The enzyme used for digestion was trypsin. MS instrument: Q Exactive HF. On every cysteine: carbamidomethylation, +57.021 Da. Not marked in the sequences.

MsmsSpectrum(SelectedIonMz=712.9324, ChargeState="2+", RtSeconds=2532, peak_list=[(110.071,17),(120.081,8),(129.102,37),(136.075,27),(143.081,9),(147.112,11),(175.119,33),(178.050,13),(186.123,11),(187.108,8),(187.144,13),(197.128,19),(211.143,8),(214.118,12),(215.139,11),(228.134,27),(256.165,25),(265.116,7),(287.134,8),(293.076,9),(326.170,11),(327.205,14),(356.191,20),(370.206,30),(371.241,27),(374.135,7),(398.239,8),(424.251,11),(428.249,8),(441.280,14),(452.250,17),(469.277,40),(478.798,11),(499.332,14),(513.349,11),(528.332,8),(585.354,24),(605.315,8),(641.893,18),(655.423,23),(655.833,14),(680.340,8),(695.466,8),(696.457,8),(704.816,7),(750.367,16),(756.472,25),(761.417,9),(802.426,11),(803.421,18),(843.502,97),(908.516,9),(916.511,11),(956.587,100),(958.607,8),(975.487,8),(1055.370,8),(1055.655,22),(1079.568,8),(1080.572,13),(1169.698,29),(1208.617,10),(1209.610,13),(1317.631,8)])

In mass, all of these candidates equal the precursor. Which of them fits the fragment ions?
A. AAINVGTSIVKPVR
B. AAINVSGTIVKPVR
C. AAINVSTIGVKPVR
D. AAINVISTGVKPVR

The peptide is AAINVISTGVKPVR (D).

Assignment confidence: 99%
Fragment matches: b2 (143.081), y1 (175.119), internal-NV-CO (186.123), internal-PV (197.128), internal-NV (214.118), internal-IN (228.134), b3 (256.165), internal-INV (327.205), b4 (370.206), y3 (371.241), internal-AINV (398.239), a5 (441.280), b5-NH3 (452.250), b5 (469.277), y9++ (478.798), y4 (499.332), y10++ (528.332), y11++ (585.354), y12++ (641.893), y6 (655.423), y7 (756.472), y8 (843.502), b10-H2O (908.516), y9 (956.587), y10 (1055.655), y11 (1169.698)